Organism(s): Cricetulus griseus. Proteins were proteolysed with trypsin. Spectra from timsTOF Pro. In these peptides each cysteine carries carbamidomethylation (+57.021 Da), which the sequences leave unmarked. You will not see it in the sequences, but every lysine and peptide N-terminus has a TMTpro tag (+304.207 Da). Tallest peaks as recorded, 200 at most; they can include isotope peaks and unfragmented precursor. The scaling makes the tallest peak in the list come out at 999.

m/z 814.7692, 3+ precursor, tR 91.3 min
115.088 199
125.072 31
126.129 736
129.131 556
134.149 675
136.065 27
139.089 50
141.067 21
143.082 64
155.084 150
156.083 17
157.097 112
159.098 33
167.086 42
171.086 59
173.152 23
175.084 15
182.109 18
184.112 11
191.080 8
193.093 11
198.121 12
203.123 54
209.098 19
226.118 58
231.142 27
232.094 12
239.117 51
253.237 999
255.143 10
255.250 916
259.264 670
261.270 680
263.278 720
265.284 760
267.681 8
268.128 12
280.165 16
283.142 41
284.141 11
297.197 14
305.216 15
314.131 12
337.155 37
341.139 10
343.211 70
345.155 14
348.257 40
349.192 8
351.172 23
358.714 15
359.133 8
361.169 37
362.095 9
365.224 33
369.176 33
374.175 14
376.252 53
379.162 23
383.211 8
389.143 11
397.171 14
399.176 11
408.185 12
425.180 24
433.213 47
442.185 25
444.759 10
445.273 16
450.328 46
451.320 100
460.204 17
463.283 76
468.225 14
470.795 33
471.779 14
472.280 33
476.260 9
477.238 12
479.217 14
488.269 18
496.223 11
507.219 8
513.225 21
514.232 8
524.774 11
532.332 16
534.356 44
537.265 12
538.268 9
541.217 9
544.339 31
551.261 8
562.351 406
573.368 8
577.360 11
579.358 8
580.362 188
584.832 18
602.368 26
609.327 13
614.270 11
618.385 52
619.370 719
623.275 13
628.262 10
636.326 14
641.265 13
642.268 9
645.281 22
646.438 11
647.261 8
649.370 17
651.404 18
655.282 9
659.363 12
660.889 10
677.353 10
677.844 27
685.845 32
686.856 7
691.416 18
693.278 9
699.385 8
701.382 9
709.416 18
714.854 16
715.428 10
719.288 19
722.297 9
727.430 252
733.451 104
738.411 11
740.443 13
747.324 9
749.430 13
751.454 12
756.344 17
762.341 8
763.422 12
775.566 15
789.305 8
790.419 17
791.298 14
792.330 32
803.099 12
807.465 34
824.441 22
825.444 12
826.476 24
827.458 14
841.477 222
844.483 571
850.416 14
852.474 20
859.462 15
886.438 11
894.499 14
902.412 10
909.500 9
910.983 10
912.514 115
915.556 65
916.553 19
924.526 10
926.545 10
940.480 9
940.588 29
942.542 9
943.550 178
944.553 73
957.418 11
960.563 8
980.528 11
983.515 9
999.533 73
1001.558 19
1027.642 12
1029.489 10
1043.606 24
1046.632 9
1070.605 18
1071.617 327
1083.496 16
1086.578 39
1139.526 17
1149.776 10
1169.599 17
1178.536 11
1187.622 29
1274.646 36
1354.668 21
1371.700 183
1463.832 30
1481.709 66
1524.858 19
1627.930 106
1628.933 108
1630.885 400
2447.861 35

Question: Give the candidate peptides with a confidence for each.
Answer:
1. ASVGPQVQPSTSSANFEK	fairly confident

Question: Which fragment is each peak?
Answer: 451.320 -> y1, 580.362 -> y2, 727.430 -> y3, 841.477 -> y4, 912.514 -> y5, 999.533 -> y6, 1086.578 -> y7, 1187.622 -> y8, 1274.646 -> y9, 1371.700 -> y10, 376.252 -> b1, 463.283 -> b2, 562.351 -> b3, 619.370 -> b4, 844.483 -> b6, 943.550 -> b7, 1071.617 -> b8, 709.416 -> y3-H2O, 824.441 -> y4-NH3, 894.499 -> y5-H2O, 1169.599 -> y8-H2O, 1354.668 -> y10-NH3, 677.353 -> y10-H2O²⁺, 677.844 -> y10-NH3²⁺, 445.273 -> b2-H2O, 544.339 -> b3-H2O, 826.476 -> b6-H2O, 827.458 -> b6-NH3, 348.257 -> a1, 534.356 -> a3, 915.556 -> a7, 283.142 -> int. GPQ, 460.204 -> int. PSTSS, 305.216 -> cleaved tag, 126.129 -> reporter, 129.131 -> reporter, 134.149 -> reporter, 825.444 -> y4-NH3 13C, 916.553 -> a7 13C, 944.553 -> b7 13C

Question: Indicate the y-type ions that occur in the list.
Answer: y1, y2, y3, y4, y5, y6, y7, y8, y9 and y10.

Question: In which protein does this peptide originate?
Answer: Zinc finger protein 830 (Znf830, A0A8C2LH16), residues 118 to 135; it is shared, with other genes numbering 1.

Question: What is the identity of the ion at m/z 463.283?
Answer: The peak at m/z 463.283 comes from b2, that is, the first 2 residues (AS), charge 1+.

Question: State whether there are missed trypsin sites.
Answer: Zero missed sites.